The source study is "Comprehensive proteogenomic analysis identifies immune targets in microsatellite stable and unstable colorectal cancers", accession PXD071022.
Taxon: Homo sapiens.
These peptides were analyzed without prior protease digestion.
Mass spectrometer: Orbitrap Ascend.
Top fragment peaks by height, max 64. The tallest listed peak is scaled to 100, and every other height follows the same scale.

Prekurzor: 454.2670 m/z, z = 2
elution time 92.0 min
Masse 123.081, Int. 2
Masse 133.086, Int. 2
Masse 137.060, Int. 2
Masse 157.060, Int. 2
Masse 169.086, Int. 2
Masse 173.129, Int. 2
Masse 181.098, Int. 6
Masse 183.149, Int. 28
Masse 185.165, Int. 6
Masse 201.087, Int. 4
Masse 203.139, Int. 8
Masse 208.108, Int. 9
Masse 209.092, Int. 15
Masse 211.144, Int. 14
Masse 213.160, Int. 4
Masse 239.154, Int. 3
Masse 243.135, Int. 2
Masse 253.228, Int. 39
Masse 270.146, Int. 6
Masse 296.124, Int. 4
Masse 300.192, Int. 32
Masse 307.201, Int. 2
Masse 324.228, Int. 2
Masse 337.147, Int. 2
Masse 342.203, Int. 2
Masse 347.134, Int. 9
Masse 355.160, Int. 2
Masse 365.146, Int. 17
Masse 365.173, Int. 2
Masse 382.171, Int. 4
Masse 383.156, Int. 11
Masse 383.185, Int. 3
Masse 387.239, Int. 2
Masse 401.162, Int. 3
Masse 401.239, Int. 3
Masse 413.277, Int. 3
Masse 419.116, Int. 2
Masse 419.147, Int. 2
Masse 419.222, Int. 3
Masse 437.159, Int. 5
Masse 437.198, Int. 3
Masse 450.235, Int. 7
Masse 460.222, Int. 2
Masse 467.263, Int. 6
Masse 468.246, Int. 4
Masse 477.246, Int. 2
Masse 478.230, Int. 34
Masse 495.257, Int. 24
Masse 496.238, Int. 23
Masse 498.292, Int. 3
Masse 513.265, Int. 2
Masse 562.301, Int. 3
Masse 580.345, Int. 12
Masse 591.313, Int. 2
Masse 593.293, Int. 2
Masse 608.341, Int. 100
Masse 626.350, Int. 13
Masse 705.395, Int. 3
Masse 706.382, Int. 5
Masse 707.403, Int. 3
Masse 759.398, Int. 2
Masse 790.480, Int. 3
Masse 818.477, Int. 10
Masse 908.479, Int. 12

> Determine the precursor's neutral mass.
Applying (m/z − 1.00728) × 2 yields 906.519 Da.

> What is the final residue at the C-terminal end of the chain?
The residue is alanine (A).

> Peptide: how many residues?
It has 9 residues.

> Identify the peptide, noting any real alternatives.
1. PLQAPTPLA (confidence 99%)

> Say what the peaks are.
b6: 608.341
y3: 300.192
a2: 183.149
b2: 211.144
a6: 580.345
b8: 818.477
y2: 203.139
int(APT): 270.146
b7: 705.395
y5: 498.292
a8: 790.480
y4: 401.239
b6-NH3: 591.313

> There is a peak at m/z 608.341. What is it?
It is b6 at m/z 608.341: the first 6 residues (PLQAPT), charge 1+.

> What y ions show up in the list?
y2, y3, y4 and y5.